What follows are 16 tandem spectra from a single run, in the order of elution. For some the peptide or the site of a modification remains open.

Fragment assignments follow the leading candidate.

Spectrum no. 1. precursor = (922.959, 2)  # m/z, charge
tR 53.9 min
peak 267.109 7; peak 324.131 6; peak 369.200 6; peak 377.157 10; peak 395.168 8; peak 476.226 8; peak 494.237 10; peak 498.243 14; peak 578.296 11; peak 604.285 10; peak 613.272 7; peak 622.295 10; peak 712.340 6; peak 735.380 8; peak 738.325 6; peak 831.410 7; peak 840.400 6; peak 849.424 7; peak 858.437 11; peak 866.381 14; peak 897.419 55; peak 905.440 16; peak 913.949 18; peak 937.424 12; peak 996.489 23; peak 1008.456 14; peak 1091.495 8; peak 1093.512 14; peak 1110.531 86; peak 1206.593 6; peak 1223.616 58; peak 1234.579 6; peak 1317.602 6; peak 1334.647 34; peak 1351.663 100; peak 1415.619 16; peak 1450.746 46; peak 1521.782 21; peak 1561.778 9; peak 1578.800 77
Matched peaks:
369.20  y3 +HGR
498.24  y4 +E
613.27  y5 +D
712.34  y6 +V
840.40  y7 +Q
897.42  y8 +G
996.49  y9 +V
1110.53  y10 +N
1223.62  y11 +I
1450.75  y13 +VQ
1521.78  y14 +A
1578.80  y15 +G
858.44  y16²⁺ +H
267.11  b2 +EH
324.13  b3 +G
395.17  b4 +A
494.24  b5 +V
622.30  b6 +Q
735.38  b7 +I
849.42  b8 +N
1093.51  y10-NH3
1206.59  y11-NH3
1334.65  y12-NH3
1561.78  y15-NH3
377.16  b4-H2O
476.23  b5-H2O
604.29  b6-H2O
831.41  b8-H2O
913.95  precursor-H2O²⁺
Leading candidate: EHGAVQINVGQVDEHGR
Conf.: 99%
Elemental formula: C76H121N27O27
Monoisotopic mass: 1843.8925 Da

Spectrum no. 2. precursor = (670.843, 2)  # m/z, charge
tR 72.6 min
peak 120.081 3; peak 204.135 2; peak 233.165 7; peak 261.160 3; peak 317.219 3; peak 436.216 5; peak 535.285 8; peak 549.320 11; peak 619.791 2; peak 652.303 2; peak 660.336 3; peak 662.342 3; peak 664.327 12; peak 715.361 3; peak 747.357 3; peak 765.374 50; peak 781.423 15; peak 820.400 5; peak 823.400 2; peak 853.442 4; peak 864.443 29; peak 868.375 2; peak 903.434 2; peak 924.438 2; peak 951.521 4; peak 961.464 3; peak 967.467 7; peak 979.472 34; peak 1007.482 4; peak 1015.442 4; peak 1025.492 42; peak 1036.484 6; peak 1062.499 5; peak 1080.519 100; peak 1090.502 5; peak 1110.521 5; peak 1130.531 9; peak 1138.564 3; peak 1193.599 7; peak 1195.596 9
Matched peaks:
436.22  y4
535.29  y5 +V
664.33  y6 +E
765.37  y7 +T
864.44  y8 +V
979.47  y9 +D
1080.52  y10 +T
1193.60  y11 +L
261.16  b2 +FL
747.36  y7-H2O
961.46  y9-H2O
1062.50  y10-H2O
233.17  a2
120.08  immonium F
Leading candidate: FLTDVTEVSSSR
Conf.: 99%
Elemental formula: C57H93N15O22
Monoisotopic mass: 1339.6620 Da
Probable co-eluting peptide: EDLRLPEGDLGK (2+), giving y2 204.14, y3 317.22, y7 715.36, b7 853.44, b9 1025.49, b11 1195.60

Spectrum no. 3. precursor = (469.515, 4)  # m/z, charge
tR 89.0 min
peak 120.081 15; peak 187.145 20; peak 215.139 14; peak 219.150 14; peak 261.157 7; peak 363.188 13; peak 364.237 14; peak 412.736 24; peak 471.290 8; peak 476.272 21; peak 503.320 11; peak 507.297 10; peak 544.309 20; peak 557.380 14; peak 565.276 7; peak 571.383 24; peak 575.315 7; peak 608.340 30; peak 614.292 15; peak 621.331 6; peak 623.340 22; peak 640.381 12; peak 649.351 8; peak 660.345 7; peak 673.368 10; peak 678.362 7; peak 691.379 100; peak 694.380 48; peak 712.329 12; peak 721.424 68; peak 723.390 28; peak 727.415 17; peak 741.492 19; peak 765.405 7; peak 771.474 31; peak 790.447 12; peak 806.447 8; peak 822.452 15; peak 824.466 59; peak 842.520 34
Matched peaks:
503.32  y5
640.38  y6 +H
727.42  y7 +S
824.47  y8 +P
412.74  y8²⁺
649.35  y13²⁺
364.24  b3 +LLH
806.45  y8-H2O
565.28  int(PSHAAT)
Leading candidate: LLHLTSASDLPSHAATLK
Conf.: 90%
Elemental formula: C83H139N23O26
Monoisotopic mass: 1874.0262 Da

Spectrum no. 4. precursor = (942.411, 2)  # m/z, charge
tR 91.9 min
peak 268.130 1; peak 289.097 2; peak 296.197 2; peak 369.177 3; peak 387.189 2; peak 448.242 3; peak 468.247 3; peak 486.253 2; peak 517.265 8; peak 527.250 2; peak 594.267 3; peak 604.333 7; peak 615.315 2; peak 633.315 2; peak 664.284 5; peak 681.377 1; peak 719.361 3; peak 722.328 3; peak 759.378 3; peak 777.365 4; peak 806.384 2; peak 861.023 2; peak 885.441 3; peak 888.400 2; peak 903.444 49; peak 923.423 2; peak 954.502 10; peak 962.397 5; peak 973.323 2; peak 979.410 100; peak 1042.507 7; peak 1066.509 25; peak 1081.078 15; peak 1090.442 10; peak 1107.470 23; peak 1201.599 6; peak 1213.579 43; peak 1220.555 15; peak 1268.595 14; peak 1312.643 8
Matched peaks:
594.27  y5
722.33  y7 +GA
979.41  y9 +PC[Carbamidomethyl]
1107.47  y10 +Q
1220.56  y11 +L
664.28  b5
777.37  b6 +L
1090.44  y10-NH3
888.40  b7-NH3
289.10  int(C[Carbamidomethyl]Q)
Leading candidate: IDFC[Carbamidomethyl]QLQPC[Carbamidomethyl]GAGTC[Carbamidomethyl]TR
Conf.: 90%
Elemental formula: C76H122N24O26S3
Monoisotopic mass: 1882.8124 Da

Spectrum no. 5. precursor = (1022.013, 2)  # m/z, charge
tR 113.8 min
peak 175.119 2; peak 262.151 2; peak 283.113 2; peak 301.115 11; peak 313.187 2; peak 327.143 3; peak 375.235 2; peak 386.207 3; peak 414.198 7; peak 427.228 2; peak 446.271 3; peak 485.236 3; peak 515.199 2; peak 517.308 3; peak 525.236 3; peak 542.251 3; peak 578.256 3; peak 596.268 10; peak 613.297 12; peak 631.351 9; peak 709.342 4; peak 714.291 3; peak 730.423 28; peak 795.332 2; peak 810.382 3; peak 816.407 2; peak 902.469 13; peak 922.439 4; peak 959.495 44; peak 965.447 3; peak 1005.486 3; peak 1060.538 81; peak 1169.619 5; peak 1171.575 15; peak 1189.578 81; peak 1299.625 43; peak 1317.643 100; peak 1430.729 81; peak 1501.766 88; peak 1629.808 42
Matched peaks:
175.12  y1 +R
262.15  y2 +S
375.24  y3 +I
446.27  y4 +A
517.31  y5 +A
631.35  y6 +N
730.42  y7 +V
902.47  y9 +GD
959.50  y10 +G
1060.54  y11 +T
1189.58  y12 +E
1317.64  y13 +Q
1430.73  y14 +L
1501.77  y15 +A
1629.81  y16 +Q
301.12  b3 +DAN
414.20  b4 +I
542.25  b5 +Q
613.30  b6 +A
1171.58  y12-H2O
1299.63  y13-H2O
525.24  b5-NH3
596.27  b6-NH3
709.34  b7-NH3
386.21  a4
313.19  int(IQA)
427.23  int(ANIQ)
Leading candidate: DANIQALQETGGDVNAAISR
Conf.: 99%
Elemental formula: C83H139N27O33
Monoisotopic mass: 2042.0029 Da

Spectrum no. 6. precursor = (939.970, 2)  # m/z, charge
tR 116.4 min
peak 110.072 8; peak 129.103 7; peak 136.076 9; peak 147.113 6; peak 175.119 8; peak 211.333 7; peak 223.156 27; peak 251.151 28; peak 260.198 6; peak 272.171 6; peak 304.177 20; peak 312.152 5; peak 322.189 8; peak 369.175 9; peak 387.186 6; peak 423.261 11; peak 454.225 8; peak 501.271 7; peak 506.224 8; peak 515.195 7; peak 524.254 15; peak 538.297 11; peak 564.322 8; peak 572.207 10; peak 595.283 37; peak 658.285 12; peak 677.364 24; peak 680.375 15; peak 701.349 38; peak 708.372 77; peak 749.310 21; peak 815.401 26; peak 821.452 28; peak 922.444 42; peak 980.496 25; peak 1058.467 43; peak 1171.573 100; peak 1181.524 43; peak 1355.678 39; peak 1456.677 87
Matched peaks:
147.11  y1 +K
260.20  y2 +L
423.26  y3 +Y
538.30  y4 +D
701.35  y5 +Y
815.40  y6 +N
1058.47  y8 +NE
1171.57  y9 +I
1355.68  y11 +AI
251.15  b2 +HL
322.19  b3 +A
524.25  b5 +SD
595.28  b6 +A
708.37  b7 +I
821.45  b8 +I
1456.68  b13
129.10  y1-H2O
304.18  b3-H2O
223.16  a2
680.38  a7
387.19  int(LASD)
110.07  immonium H
136.08  immonium Y
Leading candidate: HLASDAIINENYDYLK
Conf.: 99%
Elemental formula: C84H127N21O28
Monoisotopic mass: 1877.9159 Da

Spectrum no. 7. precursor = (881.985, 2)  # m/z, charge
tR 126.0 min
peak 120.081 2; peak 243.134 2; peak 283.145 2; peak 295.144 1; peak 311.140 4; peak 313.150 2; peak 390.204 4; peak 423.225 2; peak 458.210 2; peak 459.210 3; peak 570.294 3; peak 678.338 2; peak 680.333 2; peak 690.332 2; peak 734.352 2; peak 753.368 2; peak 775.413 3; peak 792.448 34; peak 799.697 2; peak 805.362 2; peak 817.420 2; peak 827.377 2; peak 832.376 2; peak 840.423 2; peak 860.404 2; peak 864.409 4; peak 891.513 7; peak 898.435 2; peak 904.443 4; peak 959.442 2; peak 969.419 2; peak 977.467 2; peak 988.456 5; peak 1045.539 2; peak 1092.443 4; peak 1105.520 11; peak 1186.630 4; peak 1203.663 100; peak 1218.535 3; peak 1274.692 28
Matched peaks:
792.45  y8
891.51  y9 +V
1203.66  y12 +PSQ
1274.69  y13 +A
243.13  b2 +EL
390.20  b3 +F
775.41  y8-NH3
1186.63  y12-NH3
313.15  int(PSQ)
120.08  immonium F
Leading candidate: ELFVAPSQVPGAAAHLR
Conf.: 90%
Elemental formula: C80H127N23O22
Monoisotopic mass: 1761.9526 Da

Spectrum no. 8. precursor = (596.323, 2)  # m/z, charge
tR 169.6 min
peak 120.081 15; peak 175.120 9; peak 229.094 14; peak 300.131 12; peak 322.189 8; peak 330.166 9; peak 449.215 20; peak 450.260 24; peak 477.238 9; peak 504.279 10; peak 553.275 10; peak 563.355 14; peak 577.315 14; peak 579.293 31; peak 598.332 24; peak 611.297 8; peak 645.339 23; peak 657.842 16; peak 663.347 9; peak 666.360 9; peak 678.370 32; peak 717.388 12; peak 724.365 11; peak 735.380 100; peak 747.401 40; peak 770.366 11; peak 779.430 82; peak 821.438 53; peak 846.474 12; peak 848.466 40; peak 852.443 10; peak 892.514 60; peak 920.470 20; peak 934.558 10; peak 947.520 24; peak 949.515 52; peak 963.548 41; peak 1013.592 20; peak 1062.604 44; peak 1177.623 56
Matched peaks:
563.36  y5
678.37  y6 +D
779.43  y7 +T
892.51  y8 +L
963.55  y9 +A
229.09  b2 +NN
300.13  b3 +A
724.37  b7-H2O
330.17  int(LTD)
477.24  int(TDLF)
120.08  immonium F
Leading candidate: NNALTDLFVGK
Conf.: 99%
Elemental formula: C53H86N14O17
Monoisotopic mass: 1190.6295 Da
Probable co-eluting peptide: FQPVHDLTIGVEFGAR (3+), giving y1 175.12, y5 579.29, y7 735.38, y8 848.47, y9 949.52, y11 1177.62

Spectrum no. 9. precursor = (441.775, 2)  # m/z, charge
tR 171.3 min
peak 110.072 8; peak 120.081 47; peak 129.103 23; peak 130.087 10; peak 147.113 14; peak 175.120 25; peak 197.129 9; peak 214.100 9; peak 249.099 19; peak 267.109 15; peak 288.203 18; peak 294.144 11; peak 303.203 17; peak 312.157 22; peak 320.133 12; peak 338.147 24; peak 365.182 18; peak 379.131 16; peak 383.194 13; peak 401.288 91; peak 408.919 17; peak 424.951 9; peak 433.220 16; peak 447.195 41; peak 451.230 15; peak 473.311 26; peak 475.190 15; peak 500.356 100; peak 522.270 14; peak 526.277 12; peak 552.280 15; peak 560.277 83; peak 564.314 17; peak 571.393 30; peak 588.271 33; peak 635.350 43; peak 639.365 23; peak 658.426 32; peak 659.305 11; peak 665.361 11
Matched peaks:
175.12  y1 +R
288.20  y2 +L
401.29  y3 +L
500.36  y4 +V
571.39  y5 +A
658.43  y6 +S
312.16  b3 +[Gln->pyro-Glu]-QLS
383.19  b4 +A
294.14  b3-H2O
365.18  b4-H2O
197.13  a2
Leading candidate: [Gln->pyro-Glu]-QLSAVLLR
Conf.: 99%
Elemental formula: C40H71N11O11
Monoisotopic mass: 881.5335 Da

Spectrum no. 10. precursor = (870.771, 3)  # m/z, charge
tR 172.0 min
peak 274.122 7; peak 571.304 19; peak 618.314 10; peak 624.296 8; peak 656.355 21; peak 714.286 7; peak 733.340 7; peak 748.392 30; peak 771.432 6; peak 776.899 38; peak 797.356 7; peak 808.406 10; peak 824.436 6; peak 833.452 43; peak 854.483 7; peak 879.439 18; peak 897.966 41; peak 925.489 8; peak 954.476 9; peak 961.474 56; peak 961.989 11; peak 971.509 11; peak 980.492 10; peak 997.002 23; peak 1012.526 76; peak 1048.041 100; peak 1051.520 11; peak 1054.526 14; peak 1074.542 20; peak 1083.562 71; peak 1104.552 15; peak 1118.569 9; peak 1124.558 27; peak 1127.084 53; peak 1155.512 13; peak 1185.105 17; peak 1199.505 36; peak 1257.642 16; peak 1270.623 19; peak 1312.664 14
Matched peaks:
571.30  y10²⁺
748.39  y14²⁺
776.90  y15²⁺ +G
833.45  y16²⁺ +L
897.97  y17²⁺ +E
961.99  y18²⁺ +Q
1012.53  y19²⁺ +T
1048.04  y20²⁺ +A
1083.56  y21²⁺ +A
1127.08  y22²⁺ +S
854.48  y7-H2O
1124.56  y10-NH3
824.44  y16-H2O²⁺
1074.54  y21-H2O²⁺
1118.57  y22-NH3²⁺
Leading candidate: DGANSAATQELGPGSLPGDLLEEGRR
Conf.: 90%
Elemental formula: C107H176N34O42
Monoisotopic mass: 2609.2681 Da

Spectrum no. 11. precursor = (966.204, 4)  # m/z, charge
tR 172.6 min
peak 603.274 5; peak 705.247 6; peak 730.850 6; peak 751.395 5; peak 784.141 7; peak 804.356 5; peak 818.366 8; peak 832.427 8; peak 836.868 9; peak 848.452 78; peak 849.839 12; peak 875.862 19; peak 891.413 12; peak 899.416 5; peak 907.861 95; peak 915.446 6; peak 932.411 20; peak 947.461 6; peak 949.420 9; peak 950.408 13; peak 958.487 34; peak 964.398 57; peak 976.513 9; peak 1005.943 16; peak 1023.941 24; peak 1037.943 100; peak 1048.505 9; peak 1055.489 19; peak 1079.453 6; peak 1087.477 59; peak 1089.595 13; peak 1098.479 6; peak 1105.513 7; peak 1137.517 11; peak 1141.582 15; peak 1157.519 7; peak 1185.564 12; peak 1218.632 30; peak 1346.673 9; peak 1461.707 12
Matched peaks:
751.40  y7
848.45  y8 +P
976.51  y9 +Q
1089.60  y10 +I
1218.63  y11 +E
1346.67  y12 +Q
1461.71  y13 +D
907.86  b17²⁺
964.40  b18²⁺ +L
1037.94  b19²⁺ +F
1087.48  b20²⁺ +V
958.49  y9-H2O
603.27  int(PGETAF)
Leading candidate: AM[Oxidation]YAAHGHYHEGDSGVDLFVVQDQEIQPGETAFVK
Conf.: 90%
Elemental formula: C171H249N45O56S
Monoisotopic mass: 3860.7741 Da

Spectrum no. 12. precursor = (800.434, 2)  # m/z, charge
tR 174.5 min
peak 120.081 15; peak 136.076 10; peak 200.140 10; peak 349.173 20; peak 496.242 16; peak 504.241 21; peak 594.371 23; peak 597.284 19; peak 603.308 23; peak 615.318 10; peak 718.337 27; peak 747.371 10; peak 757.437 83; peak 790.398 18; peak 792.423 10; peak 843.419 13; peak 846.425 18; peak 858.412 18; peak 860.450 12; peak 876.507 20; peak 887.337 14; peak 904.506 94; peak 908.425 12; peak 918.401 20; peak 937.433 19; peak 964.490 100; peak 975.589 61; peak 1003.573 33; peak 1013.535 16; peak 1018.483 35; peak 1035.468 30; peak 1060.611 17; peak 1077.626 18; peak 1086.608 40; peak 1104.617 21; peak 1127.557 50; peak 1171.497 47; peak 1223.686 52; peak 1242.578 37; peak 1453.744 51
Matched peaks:
349.17  y3 +SDK
496.24  y4 +F
597.28  y5 +T
843.42  y7 +FV
594.37  b5
757.44  b6 +Y
904.51  b7 +F
1003.57  b8 +V
1104.62  b9 +T
1453.74  b12 +FSD
1086.61  b9-H2O
876.51  a7
120.08  immonium F
136.08  immonium Y
Leading candidate: RNIPIYFVTFSDK
Conf.: 99%
Elemental formula: C76H114N18O20
Monoisotopic mass: 1598.8457 Da

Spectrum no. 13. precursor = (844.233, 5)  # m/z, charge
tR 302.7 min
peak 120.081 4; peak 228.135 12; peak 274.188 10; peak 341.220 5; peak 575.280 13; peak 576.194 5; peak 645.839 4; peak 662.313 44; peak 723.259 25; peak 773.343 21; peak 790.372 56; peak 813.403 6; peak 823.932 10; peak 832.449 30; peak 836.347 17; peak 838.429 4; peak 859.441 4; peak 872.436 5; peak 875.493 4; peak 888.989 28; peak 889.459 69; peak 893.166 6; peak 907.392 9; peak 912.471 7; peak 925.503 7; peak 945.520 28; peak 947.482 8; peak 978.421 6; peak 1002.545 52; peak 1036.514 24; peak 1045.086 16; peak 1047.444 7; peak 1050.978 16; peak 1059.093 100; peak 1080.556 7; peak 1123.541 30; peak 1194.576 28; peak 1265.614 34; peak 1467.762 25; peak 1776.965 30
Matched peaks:
274.19  y2 +VR
575.28  y5 +ADD
662.31  y6 +S
790.37  y7 +Q
1036.51  y9 +FV
1123.54  y10 +S
1194.58  y11 +A
1265.61  y12 +A
1050.98  y19²⁺
228.14  b2 +VQ
341.22  b3 +L
1002.55  b18²⁺
1059.09  b19²⁺ +I
773.34  y7-NH3
1467.76  b26-H2O²⁺
576.19  int(PM[Oxidation]GC[Carbamidomethyl]N)
723.26  int(PM[Oxidation]GC[Carbamidomethyl]NF)
120.08  immonium F
Leading candidate: VQLPVIGEKDKHDILNFGIPM[Oxidation]GC[Carbamidomethyl]NFIAASFVQSADDVR
Conf.: 90%
Elemental formula: C187H294N50O57S2
Monoisotopic mass: 4216.1085 Da

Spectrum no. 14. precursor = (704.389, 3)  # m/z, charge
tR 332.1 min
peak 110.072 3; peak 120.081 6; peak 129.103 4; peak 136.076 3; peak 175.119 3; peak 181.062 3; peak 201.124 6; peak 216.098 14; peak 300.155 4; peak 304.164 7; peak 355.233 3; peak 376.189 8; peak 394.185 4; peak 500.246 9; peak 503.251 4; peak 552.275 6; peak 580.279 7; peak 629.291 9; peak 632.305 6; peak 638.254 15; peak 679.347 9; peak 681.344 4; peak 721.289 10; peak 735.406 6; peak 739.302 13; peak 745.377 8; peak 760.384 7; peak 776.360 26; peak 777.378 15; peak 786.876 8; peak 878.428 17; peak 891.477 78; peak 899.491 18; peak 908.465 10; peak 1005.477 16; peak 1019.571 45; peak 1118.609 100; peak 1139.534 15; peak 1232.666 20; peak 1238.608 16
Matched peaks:
681.34  y5
891.48  y7 +PL
1019.57  y8 +K
216.10  b2 +SQ
129.10  y1-H2O
304.16  int(VGF)
376.19  int(FLD)
503.25  int(PLYE)
745.38  int(PLYEEL)
120.08  immonium F
136.08  immonium Y
Leading candidate: SQVGFLDFVVKPLYEELK
Conf.: 60%
Could also be: another sequence or form [40%]
Probable co-eluting peptide: GGAHAEDTVGELVQHAVLSYFESHEK (4+), giving b5 394.19, y4 500.25, y5 629.29, b7 638.25, b8 739.30, y6 776.36, y9 1139.53, y10 1238.61

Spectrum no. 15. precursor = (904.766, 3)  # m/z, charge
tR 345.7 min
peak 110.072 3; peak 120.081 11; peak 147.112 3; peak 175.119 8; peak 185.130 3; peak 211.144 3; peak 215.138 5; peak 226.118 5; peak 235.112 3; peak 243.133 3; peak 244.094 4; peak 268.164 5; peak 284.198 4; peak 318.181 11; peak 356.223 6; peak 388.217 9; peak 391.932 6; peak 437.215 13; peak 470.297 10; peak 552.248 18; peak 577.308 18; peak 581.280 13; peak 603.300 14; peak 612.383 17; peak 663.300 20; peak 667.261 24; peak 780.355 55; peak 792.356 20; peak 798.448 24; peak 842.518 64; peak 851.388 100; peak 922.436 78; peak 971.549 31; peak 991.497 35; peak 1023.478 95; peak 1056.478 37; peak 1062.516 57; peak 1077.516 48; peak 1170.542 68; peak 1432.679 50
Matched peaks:
175.12  y1 +R
437.22  y3 +FD
552.25  y4 +D
667.26  y5 +D
780.36  y6 +L
851.39  y7 +A
922.44  y8 +A
1023.48  y9 +T
1170.54  y10 +F
185.13  b2 +LA
470.30  b5 +TAL
268.16  b3-H2O
244.09  int(GDA)
284.20  int(ALV)
120.08  immonium F
Leading candidate: LATALVAAMQEGDAEAFTAALDDFDR
Conf.: 90%
Elemental formula: C117H182N30O42S
Monoisotopic mass: 2711.2749 Da

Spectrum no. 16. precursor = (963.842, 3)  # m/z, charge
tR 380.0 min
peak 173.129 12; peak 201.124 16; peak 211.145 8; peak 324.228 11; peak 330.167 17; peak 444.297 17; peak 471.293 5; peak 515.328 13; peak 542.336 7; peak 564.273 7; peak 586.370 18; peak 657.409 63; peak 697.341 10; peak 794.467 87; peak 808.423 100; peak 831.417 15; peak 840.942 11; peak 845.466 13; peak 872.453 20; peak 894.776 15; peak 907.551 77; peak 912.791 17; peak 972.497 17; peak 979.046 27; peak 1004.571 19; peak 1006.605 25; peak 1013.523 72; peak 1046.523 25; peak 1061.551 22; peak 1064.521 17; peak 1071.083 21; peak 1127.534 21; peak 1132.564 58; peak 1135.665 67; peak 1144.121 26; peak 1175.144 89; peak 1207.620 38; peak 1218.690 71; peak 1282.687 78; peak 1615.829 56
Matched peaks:
444.30  y4
515.33  y5 +A
586.37  y6 +A
657.41  y7 +A
794.47  y8 +H
907.55  y9 +L
1135.67  y11 +EV
1282.69  y12 +M[Oxidation]
872.45  y16²⁺
201.12  b2 +SL
330.17  b3 +E
173.13  a2
324.23  int(PLL)
542.34  int(PLLFA)
Leading candidate: SLEFPLLFAQSM[Oxidation]QVM[Oxidation]EVLHAAAGIVR
Conf.: 90%
Elemental formula: C130H209N33O37S2
Monoisotopic mass: 2888.4929 Da

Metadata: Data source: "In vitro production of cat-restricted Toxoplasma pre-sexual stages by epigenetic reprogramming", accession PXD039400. The study covers Homo sapiens and Toxoplasma gondii RH. Sample conditions: strain: RH AP2XII-1 mAID / AP2XI-2 mAID; material: infected human foreskin fibroblast cells; genotype: AP2XII-1 and AP2XI-2 conditional double knockdown (auxin-inducible degron); treatment: indole-3-acetic acid (AP2 depletion); time: 48 h; medium: DMEM with 10% fetal bovine serum. The digesting enzyme was trypsin. Acquisition was done on Q Exactive HF.